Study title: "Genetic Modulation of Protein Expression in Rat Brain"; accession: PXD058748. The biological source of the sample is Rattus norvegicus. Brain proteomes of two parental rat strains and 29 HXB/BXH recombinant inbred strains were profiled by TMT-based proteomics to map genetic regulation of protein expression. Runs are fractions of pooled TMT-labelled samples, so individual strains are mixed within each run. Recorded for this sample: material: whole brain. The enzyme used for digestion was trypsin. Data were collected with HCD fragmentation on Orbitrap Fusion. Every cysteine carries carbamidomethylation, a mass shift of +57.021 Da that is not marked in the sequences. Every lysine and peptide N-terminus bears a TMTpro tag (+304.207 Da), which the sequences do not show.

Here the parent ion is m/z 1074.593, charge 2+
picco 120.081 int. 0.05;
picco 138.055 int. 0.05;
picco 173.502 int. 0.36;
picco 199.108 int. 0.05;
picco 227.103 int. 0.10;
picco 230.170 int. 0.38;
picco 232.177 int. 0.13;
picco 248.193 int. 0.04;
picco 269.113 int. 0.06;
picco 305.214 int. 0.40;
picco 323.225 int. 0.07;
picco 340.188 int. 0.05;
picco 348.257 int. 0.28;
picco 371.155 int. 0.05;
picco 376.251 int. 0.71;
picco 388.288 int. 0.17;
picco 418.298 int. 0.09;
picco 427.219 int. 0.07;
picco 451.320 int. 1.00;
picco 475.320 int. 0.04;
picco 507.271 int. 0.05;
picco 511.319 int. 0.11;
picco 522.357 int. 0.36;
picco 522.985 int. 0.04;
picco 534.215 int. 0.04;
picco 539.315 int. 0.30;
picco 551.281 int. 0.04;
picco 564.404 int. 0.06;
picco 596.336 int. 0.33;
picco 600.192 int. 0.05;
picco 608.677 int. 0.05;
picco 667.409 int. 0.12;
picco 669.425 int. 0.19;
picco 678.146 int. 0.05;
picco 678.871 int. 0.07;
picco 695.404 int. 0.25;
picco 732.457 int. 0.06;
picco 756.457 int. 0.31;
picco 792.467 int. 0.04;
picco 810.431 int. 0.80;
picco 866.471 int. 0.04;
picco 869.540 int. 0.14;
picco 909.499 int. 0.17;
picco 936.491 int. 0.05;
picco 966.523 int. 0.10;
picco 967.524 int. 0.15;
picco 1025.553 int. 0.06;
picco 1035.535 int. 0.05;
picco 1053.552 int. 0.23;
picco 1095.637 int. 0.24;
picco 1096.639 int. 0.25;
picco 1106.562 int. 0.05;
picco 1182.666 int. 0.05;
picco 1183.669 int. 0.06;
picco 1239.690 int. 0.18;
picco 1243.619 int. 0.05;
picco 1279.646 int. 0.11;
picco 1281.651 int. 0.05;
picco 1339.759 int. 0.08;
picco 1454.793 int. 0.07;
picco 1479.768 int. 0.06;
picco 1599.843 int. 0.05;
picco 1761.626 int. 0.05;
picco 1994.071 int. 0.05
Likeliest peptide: AYGVDVGSPEISFAK - almost certain
Modifications: only the fixed ones; Chemical formula: C86[13C]14H156N18[15N]4O29; Explained intensity: 73%; Backbone bonds with an ion: 13 of 14; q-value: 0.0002; Precursor neutral mass: 2147.171 Da; Residues whose order the peaks leave open: P9-E10
Peak assignments: imm. F at 120.081; int(PE-CO) at 199.108; int(PE) at 227.103; intact tag at 305.214; int(PEI) at 340.188; a1 at 348.257; int(GSPE) at 371.155; b1 at 376.251; int(SPEI) at 427.219; y1 at 451.320; a2 at 511.319; y2 at 522.357; b2 at 539.315; b3 at 596.336; a4 at 667.409; y3 at 669.425; b4 at 695.404; y4 at 756.457; b5 at 810.431; y5 at 869.540; b6 at 909.499; b7 at 966.523; a8 at 1025.553; b8-H2O at 1035.535; b8 at 1053.552; y7 at 1095.637; y7 isotope at 1096.639; y8 at 1182.666; y8 isotope at 1183.669; y9 at 1239.690; b10 at 1279.646; b12 at 1479.768